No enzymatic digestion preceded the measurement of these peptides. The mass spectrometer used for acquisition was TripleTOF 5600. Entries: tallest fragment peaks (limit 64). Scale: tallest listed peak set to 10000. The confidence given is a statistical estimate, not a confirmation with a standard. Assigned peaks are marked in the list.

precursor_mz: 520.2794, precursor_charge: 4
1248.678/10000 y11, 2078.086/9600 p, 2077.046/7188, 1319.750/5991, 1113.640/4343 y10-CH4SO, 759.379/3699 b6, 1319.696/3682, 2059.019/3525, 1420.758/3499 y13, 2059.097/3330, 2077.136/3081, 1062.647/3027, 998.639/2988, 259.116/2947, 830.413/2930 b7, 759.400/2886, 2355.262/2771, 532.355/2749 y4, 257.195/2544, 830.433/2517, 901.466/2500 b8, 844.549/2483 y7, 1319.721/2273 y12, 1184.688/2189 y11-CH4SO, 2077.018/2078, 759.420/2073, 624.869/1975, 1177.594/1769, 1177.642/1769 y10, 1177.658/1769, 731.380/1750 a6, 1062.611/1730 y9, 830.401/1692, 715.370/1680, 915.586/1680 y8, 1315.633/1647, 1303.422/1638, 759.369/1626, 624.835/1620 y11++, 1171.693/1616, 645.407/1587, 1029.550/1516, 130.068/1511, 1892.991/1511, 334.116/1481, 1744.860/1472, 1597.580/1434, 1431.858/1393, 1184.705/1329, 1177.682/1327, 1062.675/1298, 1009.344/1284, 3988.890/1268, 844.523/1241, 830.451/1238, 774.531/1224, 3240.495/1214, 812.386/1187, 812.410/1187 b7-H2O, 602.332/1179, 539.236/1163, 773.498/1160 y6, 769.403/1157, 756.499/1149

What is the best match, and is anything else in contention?
DLRSWTAADM(+15.99)AAQITKRK
Match probability: 0.99